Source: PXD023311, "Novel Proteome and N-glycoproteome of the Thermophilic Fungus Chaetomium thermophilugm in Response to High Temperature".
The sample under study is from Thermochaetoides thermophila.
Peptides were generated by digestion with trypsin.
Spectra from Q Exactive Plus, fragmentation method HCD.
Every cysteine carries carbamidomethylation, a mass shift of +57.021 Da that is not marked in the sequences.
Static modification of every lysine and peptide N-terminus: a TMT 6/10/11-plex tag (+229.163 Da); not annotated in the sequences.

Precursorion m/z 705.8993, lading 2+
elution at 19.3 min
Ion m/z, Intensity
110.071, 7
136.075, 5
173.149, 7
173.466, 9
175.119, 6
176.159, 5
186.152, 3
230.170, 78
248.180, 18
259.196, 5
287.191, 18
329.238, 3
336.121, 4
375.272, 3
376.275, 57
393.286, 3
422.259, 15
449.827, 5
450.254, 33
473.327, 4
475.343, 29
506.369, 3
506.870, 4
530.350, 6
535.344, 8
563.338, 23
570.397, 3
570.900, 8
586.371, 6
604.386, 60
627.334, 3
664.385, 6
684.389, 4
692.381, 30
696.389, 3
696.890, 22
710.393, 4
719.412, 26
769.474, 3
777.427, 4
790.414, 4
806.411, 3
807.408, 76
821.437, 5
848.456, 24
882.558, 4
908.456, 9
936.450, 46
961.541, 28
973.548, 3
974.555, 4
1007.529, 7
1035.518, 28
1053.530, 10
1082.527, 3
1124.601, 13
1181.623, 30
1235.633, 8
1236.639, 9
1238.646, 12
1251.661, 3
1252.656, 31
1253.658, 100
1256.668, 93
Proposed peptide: GYLEDEVK (99%)
PTMs: only the fixed ones; Molecular formula: C58[13C]8H105N11[15N]2O20; Monoisotopic mass: 1409.7808 Da; Precursor mass error: +2.3 ppm; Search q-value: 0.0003; Species: Chaetomium thermophilum; Stretches of unproven order: none
Fragment matches:
- 376.275: y1
- 475.343: y2
- 604.386: y3
- 719.412: y4
- 848.456: y5
- 961.541: y6
- 1124.601: y7
- 287.191: b1
- 450.254: b2
- 563.338: b3
- 692.381: b4
- 807.408: b5
- 936.450: b6
- 1035.518: b7
- 586.371: y3-18
- 259.196: a1
- 422.259: a2
- 535.344: a3
- 664.385: a4
- 908.456: a6
- 1007.529: a7
- 696.890: p-18^2
- 136.075: imm Y
- 230.170: tag ion